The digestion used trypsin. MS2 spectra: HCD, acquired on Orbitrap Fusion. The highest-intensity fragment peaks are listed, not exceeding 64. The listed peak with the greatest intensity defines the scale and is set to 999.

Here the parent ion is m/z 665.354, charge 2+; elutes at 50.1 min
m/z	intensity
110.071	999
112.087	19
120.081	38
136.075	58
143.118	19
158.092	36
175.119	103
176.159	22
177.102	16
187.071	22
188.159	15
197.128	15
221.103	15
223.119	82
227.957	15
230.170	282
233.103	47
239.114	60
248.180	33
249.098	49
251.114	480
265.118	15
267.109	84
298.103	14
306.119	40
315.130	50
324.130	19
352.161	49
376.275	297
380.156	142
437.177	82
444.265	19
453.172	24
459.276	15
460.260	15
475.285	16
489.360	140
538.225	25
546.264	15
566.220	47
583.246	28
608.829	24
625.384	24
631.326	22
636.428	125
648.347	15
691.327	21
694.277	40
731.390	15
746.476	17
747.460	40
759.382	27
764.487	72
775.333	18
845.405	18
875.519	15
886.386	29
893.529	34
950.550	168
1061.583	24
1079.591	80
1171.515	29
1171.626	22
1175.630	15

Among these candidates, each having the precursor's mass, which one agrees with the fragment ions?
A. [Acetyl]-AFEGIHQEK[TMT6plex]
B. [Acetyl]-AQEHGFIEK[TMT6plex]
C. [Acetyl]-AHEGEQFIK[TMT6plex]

The answer is [Acetyl]-AHEGEQFIK[TMT6plex], option C. How many b and y ions match? 2 for A, 2 for B and 13 for C.

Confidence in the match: near certain
Assignments:
  110.071 immonium H
  120.081 immonium F
  187.071 internal EG
  223.119 a2
  230.170 tag ion
  233.103 b2-H2O
  239.114 internal HE-CO
  249.098 internal HE-H2O
  251.114 b2
  267.109 internal HE
  306.119 internal HEG-H2O
  315.130 internal GEQ
  324.130 internal HEG
  352.161 a3
  376.275 y1
  380.156 b3
  437.177 b4
  453.172 internal HEGE
  489.360 y2
  538.225 a5
  566.220 b5
  608.829 y8²⁺
  636.428 y3
  694.277 b6
  746.476 y4-H2O
  747.460 y4-NH3
  764.487 y4
  875.519 y5-H2O
  893.529 y5
  950.550 y6
  1061.583 y7-H2O
  1079.591 y7